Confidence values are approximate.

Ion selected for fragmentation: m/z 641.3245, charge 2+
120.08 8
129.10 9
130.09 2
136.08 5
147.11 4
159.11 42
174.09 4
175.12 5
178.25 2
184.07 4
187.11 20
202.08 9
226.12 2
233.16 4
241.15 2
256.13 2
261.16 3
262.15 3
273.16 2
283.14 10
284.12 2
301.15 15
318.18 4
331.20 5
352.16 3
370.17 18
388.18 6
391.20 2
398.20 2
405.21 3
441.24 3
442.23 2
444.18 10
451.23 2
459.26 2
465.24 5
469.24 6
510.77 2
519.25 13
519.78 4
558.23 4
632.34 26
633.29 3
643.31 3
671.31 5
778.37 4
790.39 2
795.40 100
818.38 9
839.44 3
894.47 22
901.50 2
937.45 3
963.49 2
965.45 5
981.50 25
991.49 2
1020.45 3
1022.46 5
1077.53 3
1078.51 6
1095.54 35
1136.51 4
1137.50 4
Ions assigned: 175.12 (y(1)) | 262.15 (y(2)) | 405.21 (y(3)) | 519.25 (y(4)) | 632.34 (y(5)) | 795.40 (y(6)) | 398.20 (y(6) 2+) | 894.47 (y(7)) | 981.50 (y(8)) | 1095.54 (y(9)) | 187.11 (b(2)) | 301.15 (b(3)) | 388.18 (b(4)) | 778.37 (y(6)-NH3) | 963.49 (y(8)-H2O) | 1077.53 (y(9)-H2O) | 1078.51 (y(9)-NH3) | 283.14 (b(3)-H2O) | 284.12 (b(3)-NH3) | 370.17 (b(4)-H2O) | 469.24 (b(5)-H2O) | 633.29 (b(6)-NH3) | 159.11 (a(2)) | 273.16 (a(3)) | 174.09 (internal-NS-CO) | 184.07 (internal-NS-H2O) | 202.08 (internal-NS) | 391.20 (internal-YLN) | 136.08 (imm. Y)
Peptide matches:
1. SVNSVYLNE[Methyl]SR | highly likely
Elemental formula: C54H88N16O20
Calculated monoisotopic mass: 1280.6361 Da
Precursor error: -1.3 ppm
Share of listed intensity explained: 75%
Backbone bonds with an ion: 9 of 10
Observed mass: 1280.634 Da
Stretches of unproven order: S1-V2

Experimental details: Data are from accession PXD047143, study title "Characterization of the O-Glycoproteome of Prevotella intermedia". The sample material stems from Prevotella intermedia ATCC 25611 = DSM 20706. Conditions of this sample: strain: ATCC 25611. The proteins were cleaved with trypsin. MS instrument: Orbitrap Fusion Lumos.